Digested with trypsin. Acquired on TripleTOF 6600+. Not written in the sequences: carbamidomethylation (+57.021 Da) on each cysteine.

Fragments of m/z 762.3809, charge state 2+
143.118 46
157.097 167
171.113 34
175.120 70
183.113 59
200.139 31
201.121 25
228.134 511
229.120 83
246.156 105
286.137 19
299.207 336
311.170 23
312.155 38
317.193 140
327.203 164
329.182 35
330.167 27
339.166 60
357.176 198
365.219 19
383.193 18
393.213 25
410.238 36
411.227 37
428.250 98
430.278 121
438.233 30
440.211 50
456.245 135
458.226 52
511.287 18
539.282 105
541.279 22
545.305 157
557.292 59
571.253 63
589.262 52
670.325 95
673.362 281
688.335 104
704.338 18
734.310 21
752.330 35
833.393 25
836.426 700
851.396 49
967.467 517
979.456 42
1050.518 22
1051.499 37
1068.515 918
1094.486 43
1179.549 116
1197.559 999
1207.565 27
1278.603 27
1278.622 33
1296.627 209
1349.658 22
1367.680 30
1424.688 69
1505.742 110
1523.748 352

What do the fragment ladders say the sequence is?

With m/z 762.3809 and charge 2+, the precursor has a neutral mass of 1522.747 Da.

Start at 19.018 (water plus a proton) and follow the y series from the C-terminus:
y1 175.120: +156.102 = R
y2 246.156: +71.036 = A
y3 317.193: +71.037 = A
y4 430.278: +113.085 = L/I
y5 545.305: +115.027 = D
y6 673.362: +128.057 = Q
y7 836.426: +163.064 = Y
y8 967.467: +131.041 = M
y9 1068.515: +101.048 = T
y10 1197.559: +129.044 = E
y11 1296.627: +99.068 = V
y ion 1424.688: +128.061 = a gap, perhaps Q, or A + G
Whole peptide (MH+) minus the last y ion: 99.07 = V

b series from the N-terminal end, starting value H+ (1.007):
b ion 157.097: +156.090 = a gap, perhaps R, or G + V
b ion 228.134: +71.037 = A
b ion 327.203: +99.069 = V
b ion 456.245: +129.042 = E
b ion 557.292: +101.047 = T
b ion 688.335: +131.043 = M
b ion 851.396: +163.061 = Y
b ion 979.456: +128.060 = Q
b ion 1094.486: +115.030 = D
b ion 1207.565: +113.079 = L/I
b ion 1278.603: +71.038 = A
Difference between MH+ less water and the last b ion: 227.14 = a gap, perhaps A + R, or L/I + N, or Q + V

Between the cleavages of b 157.097 and y 1424.688, by the precursor mass: 57.02 = G

The matching peptide is VGAVETMYQDLAAR; 1522.745 Da is its calculated mass. The mass differences alone cannot distinguish L from I.

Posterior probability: 99%
Fragment ions: 175.120 [y1+], 246.156 [y2+], 317.193 [y3+], 430.278 [y4+], 545.305 [y5+], 673.362 [y6+], 836.426 [y7+], 967.467 [y8+], 1068.515 [y9+], 1197.559 [y10+], 1296.627 [y11+], 1424.688 [y13+], 157.097 [b2+], 228.134 [b3+], 327.203 [b4+], 456.245 [b5+], 557.292 [b6+], 688.335 [b7+], 851.396 [b8+], 979.456 [b9+], 1094.486 [b10+], 1207.565 [b11+], 1278.603 [b12+], 1051.499 [y9-NH3+], 1179.549 [y10-H2O+], 1278.622 [y11-H2O+], 704.338 [y13-NH3++], 438.233 [b5-H2O+], 539.282 [b6-H2O+], 670.325 [b7-H2O+], 833.393 [b8-H2O+], 200.139 [a3+], 299.207 [a4+], 428.250 [a5+], 1523.748 [parent+], 143.118 [int. AV-CO], 171.113 [int. AV], 229.120 [int. VE], 312.155 [int. VET-H2O], 330.167 [int. VET], 357.176 [int. QDL]